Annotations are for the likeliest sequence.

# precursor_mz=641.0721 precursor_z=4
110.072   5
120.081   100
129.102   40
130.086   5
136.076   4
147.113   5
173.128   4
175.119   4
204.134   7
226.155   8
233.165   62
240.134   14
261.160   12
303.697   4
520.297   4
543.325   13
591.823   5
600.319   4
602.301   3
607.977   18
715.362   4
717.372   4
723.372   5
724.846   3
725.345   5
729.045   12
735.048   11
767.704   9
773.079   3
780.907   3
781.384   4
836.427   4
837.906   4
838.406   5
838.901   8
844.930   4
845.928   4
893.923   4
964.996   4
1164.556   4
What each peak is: none made
Top candidate: no reliable match

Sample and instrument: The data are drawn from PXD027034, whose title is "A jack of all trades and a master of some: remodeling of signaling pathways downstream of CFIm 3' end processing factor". Origin (species): Homo sapiens. Conditions of this sample: material: cultured cells (cell line). Spectra were acquired on Q Exactive HF.